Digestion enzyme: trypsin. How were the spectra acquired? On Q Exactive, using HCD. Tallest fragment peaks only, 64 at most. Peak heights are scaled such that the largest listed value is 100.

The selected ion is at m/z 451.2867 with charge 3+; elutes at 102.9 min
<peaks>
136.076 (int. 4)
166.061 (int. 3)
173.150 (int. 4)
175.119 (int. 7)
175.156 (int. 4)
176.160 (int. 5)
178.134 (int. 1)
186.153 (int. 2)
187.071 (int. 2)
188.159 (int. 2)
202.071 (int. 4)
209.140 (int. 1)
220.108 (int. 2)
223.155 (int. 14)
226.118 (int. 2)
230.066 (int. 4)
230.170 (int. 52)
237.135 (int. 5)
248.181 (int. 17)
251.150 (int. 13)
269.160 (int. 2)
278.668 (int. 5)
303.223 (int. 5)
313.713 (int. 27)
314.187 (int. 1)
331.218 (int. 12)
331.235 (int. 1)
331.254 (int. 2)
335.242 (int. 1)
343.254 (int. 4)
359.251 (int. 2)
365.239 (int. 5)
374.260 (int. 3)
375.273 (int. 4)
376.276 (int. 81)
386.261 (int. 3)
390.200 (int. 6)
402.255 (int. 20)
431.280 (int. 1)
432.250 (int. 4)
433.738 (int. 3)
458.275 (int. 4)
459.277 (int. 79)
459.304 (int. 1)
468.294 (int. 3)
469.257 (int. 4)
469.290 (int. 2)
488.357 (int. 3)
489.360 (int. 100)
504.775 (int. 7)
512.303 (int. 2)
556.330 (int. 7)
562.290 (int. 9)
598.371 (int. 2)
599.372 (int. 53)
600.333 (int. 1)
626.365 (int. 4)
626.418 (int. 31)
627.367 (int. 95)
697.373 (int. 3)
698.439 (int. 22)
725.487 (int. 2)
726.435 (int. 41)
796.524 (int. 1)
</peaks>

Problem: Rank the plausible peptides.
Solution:
1. [TMT6plex]-TAGPAVHLK[TMT6plex]: almost certain, 99%

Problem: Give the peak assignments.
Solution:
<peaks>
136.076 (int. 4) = unassigned
166.061 (int. 3) = unassigned
173.150 (int. 4) = unassigned
175.119 (int. 7) = unassigned
175.156 (int. 4) = unassigned
176.160 (int. 5) = unassigned
178.134 (int. 1) = unassigned
186.153 (int. 2) = unassigned
187.071 (int. 2) = unassigned
188.159 (int. 2) = unassigned
202.071 (int. 4) = unassigned
209.140 (int. 1) = int(VH-CO)
220.108 (int. 2) = unassigned
223.155 (int. 14) = int(HL-CO)
226.118 (int. 2) = int(AGP)
230.066 (int. 4) = unassigned
230.170 (int. 52) = intact tag
237.135 (int. 5) = int(VH)
248.181 (int. 17) = unassigned
251.150 (int. 13) = int(HL)
269.160 (int. 2) = unassigned
278.668 (int. 5) = unassigned
303.223 (int. 5) = a1
313.713 (int. 27) = y3(2+)
314.187 (int. 1) = unassigned
331.218 (int. 12) = b1
331.235 (int. 1) = unassigned
331.254 (int. 2) = unassigned
335.242 (int. 1) = unassigned
343.254 (int. 4) = unassigned
359.251 (int. 2) = y1-NH3
365.239 (int. 5) = unassigned
374.260 (int. 3) = a2
375.273 (int. 4) = unassigned
376.276 (int. 81) = y1
386.261 (int. 3) = unassigned
390.200 (int. 6) = unassigned
402.255 (int. 20) = b2
431.280 (int. 1) = a3
432.250 (int. 4) = b7(2+)
433.738 (int. 3) = unassigned
458.275 (int. 4) = unassigned
459.277 (int. 79) = b3
459.304 (int. 1) = unassigned
468.294 (int. 3) = unassigned
469.257 (int. 4) = unassigned
469.290 (int. 2) = unassigned
488.357 (int. 3) = unassigned
489.360 (int. 100) = y2
504.775 (int. 7) = unassigned
512.303 (int. 2) = unassigned
556.330 (int. 7) = b4
562.290 (int. 9) = unassigned
598.371 (int. 2) = unassigned
599.372 (int. 53) = a5
600.333 (int. 1) = unassigned
626.365 (int. 4) = unassigned
626.418 (int. 31) = y3
627.367 (int. 95) = b5
697.373 (int. 3) = unassigned
698.439 (int. 22) = a6
725.487 (int. 2) = y4
726.435 (int. 41) = b6
796.524 (int. 1) = y5
</peaks>